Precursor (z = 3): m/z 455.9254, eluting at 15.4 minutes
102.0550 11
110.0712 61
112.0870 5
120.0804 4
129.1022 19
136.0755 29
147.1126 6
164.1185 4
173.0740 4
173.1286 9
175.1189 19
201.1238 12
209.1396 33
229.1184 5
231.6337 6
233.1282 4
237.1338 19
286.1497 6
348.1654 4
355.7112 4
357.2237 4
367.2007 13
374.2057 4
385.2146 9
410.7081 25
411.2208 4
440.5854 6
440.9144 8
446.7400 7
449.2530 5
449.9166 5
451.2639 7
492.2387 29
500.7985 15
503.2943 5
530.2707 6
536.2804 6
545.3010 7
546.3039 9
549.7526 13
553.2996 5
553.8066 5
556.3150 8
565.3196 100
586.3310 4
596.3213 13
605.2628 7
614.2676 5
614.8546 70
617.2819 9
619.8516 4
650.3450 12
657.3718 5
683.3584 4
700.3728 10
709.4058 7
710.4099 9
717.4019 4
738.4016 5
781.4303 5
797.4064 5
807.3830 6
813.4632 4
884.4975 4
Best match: HVEVALGISRER
Match probability: 0.99
Modifications: none; Monoisotopic mass: 1364.7524 Da; Explained intensity: 59%; Cleavages seen: 7 of 11; Source protein: Citramalate synthase (Amuc_2039, B2UP78); Residues: 111-122
Fragment matches:
* 565.3196 = y10++
* 614.8546 = y11++
* 110.0712 = imm. H
* 209.1396 = a2
* 237.1338 = b2
* 175.1189 = y1
* 500.7985 = y9++
* 596.3213 = b11++
* 201.1238 = internal IS
* 102.0550 = imm. E
* 700.3728 = y6-NH3
* 173.1286 = internal IS-CO
* 556.3150 = y10-H2O++
* 451.2639 = y8++
* 530.2707 = y4-NH3
* 536.2804 = b5
* 286.1497 = y2-H2O
* 112.0870 = imm. R-NH3
* 229.1184 = internal VE
* 449.9166 = prec-H2O+++
* 884.4975 = y8-NH3
* 357.2237 = internal ISR
* 813.4632 = y7-NH3
* 348.1654 = b3-H2O
* 717.4019 = y6
* 233.1282 = b4++

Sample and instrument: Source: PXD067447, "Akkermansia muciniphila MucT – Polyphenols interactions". The sample was obtained from Akkermansia muciniphila ATCC BAA-835. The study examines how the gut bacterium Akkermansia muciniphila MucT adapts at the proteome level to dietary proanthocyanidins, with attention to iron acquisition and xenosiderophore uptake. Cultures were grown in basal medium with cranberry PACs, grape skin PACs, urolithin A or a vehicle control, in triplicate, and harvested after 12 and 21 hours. Recorded for this sample: strain: MucT (ATCC BAA-835); material: cells; medium: basal medium; treatment: vehicle control; time: 21 h. The digesting enzyme was trypsin. Measured on Orbitrap Exploris 480 (HCD).